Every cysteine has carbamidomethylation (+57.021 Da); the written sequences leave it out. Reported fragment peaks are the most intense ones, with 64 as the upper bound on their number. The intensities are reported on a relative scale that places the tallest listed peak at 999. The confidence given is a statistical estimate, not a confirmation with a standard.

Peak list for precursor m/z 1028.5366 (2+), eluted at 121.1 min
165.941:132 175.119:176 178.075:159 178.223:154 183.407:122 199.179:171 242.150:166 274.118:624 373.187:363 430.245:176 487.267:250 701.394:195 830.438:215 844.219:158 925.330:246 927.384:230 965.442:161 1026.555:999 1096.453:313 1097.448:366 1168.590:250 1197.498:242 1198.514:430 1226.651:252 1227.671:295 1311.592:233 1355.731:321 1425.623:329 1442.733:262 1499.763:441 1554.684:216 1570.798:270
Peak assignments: 175.12 (y1 +R), 430.25 (y4 +PAS), 487.27 (y5 +G), 701.39 (y7 +TL), 830.44 (y8 +E), 1026.56 (y10 +PV), 1355.73 (y13 +ESL), 1442.73 (y14 +S), 1499.76 (y15 +G), 1570.80 (y16 +A), 274.12 (b2 +SW), 373.19 (b3 +V), 1226.65 (b12), 242.15 (internal LAG)
Top candidate: SWVLAGSESLPVETLGPASR
Estimated probability: 99%
Chemical formula: C91H146N24O30 | Precursor error: -2.4 ppm | Bond coverage: 12 of 19 | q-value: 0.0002 | Protein: Pre-B-cell leukemia transcription factor-interacting protein 1 (PBXIP1, Q96AQ6) | Residues: 10-29 | Species: Homo sapiens | Stretches of unproven order: S1-W2, E8-L10, P11-V12, T14-L15, P17-S19

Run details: The sample was prepared from Homo sapiens. Conditions of this sample: material: retinal pigment epithelium, organelle-enriched fraction; clinical group: no AMD (Minnesota Grading System stage 1). The proteins were cleaved with trypsin. Acquisition was done on Orbitrap Fusion Lumos.